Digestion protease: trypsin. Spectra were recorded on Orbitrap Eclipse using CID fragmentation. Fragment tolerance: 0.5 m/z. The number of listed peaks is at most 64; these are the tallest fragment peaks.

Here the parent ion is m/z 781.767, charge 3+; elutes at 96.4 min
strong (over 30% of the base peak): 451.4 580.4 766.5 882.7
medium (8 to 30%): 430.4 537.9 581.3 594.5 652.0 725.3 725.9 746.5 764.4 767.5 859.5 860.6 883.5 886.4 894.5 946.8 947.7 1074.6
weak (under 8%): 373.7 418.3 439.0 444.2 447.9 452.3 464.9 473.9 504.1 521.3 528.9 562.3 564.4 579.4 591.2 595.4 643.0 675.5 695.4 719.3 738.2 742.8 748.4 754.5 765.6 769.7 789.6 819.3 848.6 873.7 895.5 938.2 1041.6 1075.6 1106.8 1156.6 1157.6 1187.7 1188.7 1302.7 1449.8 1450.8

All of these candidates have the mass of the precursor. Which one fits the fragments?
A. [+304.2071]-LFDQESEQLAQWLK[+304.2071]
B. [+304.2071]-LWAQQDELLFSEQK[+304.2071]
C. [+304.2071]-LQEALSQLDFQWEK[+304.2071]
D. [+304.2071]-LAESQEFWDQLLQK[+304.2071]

C, that is, [+304.2071]-LQEALSQLDFQWEK[+304.2071].

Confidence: 99%
Ion assignments: 418.3 [b1] | 430.4 [b5^2] | 447.9 [y4^2] | 451.4 [y1] | 452.3 [y1+i] | 521.3 [y5^2] | 528.9 [b7-18^2] | 537.9 [b7^2] | 562.3 [y2-18] | 580.4 [y2] | 581.3 [y2+i] | 594.5 [b8^2] | 643.0 [b9-18^2] | 652.0 [b9^2] | 675.5 [b3] | 725.3 [b10^2] | 742.8 [y9^2] | 746.5 [b4] | 748.4 [y3-18] | 766.5 [y3] | 767.5 [y3+i] | 789.6 [b11^2] | 859.5 [b5] | 860.6 [b5+i] | 882.7 [b12^2] | 894.5 [y4] | 895.5 [y4+i] | 1041.6 [y5] | 1074.6 [b7] | 1075.6 [b7+i] | 1156.6 [y6] | 1157.6 [y6+i] | 1187.7 [b8] | 1188.7 [b8+i] | 1302.7 [b9] | 1449.8 [b10] | 1450.8 [b10+i]